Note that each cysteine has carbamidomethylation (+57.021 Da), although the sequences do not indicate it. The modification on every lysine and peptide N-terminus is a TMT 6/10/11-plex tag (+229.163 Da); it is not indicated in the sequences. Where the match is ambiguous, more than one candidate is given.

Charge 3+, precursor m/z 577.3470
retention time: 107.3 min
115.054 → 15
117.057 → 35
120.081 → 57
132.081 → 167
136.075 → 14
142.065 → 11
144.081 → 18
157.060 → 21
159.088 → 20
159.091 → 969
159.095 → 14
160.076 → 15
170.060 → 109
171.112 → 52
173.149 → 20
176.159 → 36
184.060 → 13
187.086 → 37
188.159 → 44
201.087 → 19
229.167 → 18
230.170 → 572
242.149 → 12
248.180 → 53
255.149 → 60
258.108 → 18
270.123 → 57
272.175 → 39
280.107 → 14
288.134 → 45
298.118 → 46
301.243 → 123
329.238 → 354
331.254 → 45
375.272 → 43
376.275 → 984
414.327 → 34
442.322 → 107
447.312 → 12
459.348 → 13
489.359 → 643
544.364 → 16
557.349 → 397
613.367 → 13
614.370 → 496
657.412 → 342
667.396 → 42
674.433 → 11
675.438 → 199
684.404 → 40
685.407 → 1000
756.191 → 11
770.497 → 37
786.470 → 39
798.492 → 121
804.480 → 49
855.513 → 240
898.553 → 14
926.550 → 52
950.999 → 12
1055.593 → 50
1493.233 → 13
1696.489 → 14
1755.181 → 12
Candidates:
1. VIDGAIGAEWLK - 0.99
PTMs: only the fixed ones; Precursor error: +0.7 ppm; Matched intensity: 85%; Measured neutral mass: 1729.019 Da; Residues the ladder does not order: none
Peak assignments:
ion	m/z
b5+	685.407
y1+	376.275
immonium W	159.091
y2+	489.359
intact tag	230.170
b4+	614.370
b3+	557.349
b1+	329.238
a5+	657.412
b7+	855.513
y3+	675.438
a1+	301.243
b6+	798.492
b2+	442.322
b8+	926.550
internal IG	171.112
b9+	1055.593
y4+	804.480
b5-H2O+	667.396
y4-H2O+	786.470
a6+	770.497
a2+	414.327
internal AE	201.087
internal GAE	258.108
a8+	898.553
internal GAI	242.149

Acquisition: Digestion was done with trypsin. Recorded with HCD fragmentation (instrument: Q Exactive).